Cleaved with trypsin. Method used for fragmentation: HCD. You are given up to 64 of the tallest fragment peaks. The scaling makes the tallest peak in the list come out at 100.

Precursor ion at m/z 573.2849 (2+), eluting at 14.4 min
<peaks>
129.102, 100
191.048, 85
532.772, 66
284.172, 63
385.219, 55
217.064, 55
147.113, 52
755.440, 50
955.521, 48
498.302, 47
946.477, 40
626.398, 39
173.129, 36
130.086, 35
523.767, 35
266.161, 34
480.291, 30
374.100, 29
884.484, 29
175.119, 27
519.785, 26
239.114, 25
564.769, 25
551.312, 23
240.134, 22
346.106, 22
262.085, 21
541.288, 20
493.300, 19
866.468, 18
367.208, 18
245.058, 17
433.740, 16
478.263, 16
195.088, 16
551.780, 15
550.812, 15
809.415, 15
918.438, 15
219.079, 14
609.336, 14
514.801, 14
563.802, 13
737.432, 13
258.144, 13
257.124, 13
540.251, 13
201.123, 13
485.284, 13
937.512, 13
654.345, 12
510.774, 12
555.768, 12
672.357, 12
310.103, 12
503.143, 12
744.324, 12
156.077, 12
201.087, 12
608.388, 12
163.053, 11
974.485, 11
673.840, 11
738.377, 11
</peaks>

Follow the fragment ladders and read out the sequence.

Precursor m/z = 573.2849, charge = 2+, neutral mass = 1144.555 Da.

y series | from C-terminus | start H2O + H+ (19.018):
y1 147.113: +128.095 = K
y2 284.172: +137.059 = H
y3 385.219: +101.047 = T
y4 498.302: +113.083 = L/I
y5 626.398: +128.096 = K
y6 755.440: +129.042 = E
y7 884.484: +129.044 = E
y8 955.521: +71.037 = A
From the last y ion up to MH+: 190.04 = M(+15.99) with the terminal +43.01

The b ions, taken from the N-terminus, build up from a proton (1.007):
b1 191.048: +190.041 = M(+15.99) with the terminal +43.01
b2 262.085: +71.037 = A

This spectrum was matched to [Carbamyl]-M[Oxidation]AEEKLTHK, which has a computed mass of 1144.555 Da. The mass differences alone cannot distinguish L from I.

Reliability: secure
Assignments:
y1-H2O: 129.102
y1-NH3: 130.086
y1: 147.113
a1: 163.053
b1: 191.048
AE internal: 201.087
TH internal: 239.114
EK-H2O internal: 240.134
EK internal: 258.144
b2: 262.085
y2-H2O: 266.161
y2: 284.172
y3-H2O: 367.208
y3: 385.219
y7-H2O^2: 433.740
y8^2: 478.263
y4-H2O: 480.291
y4: 498.302
precursor-CH4SO^2: 541.288
precursor-NH3^2: 564.769
y5-H2O: 608.388
y5: 626.398
y6-H2O: 737.432
b6-NH3: 744.324
y6: 755.440
y7-H2O: 866.468
y7: 884.484
y8-H2O: 937.512
y8: 955.521